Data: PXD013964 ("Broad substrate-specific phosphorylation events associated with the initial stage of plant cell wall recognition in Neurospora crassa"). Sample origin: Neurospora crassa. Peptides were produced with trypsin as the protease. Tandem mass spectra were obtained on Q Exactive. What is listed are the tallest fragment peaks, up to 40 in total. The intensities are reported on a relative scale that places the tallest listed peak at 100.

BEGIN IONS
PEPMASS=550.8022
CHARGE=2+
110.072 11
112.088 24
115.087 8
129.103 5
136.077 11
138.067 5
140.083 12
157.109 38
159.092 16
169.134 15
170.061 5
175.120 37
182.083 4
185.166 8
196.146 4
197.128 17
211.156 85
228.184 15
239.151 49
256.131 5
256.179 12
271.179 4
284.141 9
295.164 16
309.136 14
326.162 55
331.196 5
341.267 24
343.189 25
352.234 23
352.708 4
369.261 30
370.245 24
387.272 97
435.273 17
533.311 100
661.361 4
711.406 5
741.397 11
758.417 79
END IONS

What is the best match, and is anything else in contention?
1) WRPGTITNR (very high)

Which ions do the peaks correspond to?
imm R-NH3 at 112.088, y_1-H2O at 157.109, imm W at 159.092, y_1 at 175.120, internal PGT at 256.131, b_2-NH3 at 326.162, b_2 at 343.189, y_6 at 661.361, b_6 at 711.406, y_7-NH3 at 741.397, y_7 at 758.417

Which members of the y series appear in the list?
y1, y6 and y7.

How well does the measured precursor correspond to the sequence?
Theoretical m/z 550.8016; mass error +1.1 ppm.

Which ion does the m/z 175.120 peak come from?
That peak, m/z 175.120, is y_1: the last residue (R), charge 1+.

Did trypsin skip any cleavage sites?
Zero missed sites.